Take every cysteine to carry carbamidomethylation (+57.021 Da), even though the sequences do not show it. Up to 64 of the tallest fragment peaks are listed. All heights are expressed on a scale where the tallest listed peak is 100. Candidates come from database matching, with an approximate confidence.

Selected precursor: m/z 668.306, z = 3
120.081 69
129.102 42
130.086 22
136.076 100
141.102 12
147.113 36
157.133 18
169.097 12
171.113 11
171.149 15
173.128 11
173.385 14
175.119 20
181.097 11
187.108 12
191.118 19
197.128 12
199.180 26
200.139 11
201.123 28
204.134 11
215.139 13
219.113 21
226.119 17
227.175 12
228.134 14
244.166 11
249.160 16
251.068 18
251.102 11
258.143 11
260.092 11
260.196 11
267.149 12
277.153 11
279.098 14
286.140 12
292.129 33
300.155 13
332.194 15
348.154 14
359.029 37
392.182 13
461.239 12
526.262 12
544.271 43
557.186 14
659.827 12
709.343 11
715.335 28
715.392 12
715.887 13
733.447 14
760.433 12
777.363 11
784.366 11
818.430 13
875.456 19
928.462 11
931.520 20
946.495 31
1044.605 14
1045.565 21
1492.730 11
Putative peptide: IYDYDIYNDLGNPDQGK (prob. 0.90)
Modified residues: none
Bonds covered: 7 of 16
Order taken from the database: I1-Y2, Y4-L10, G11-N12, P13-D14
Ions assigned: 129.102 y(1)-H2O; 130.086 y(1)-NH3; 136.076 Y immonium; 147.113 y(1); 187.108 y(2)-NH3; 204.134 y(2); 249.160 a(2); 277.153 b(2); 286.140 int(DLG); 332.194 y(3); 392.182 b(3); 526.262 y(5)-H2O; 544.271 y(5); 557.186 int(YDYD); 715.335 y(7)

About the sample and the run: The sample: organism: human gut microbiota; material: fecal microbes (stool). Proteins were cut into peptides with trypsin. MS/MS on Orbitrap Fusion, fragmentation by HCD.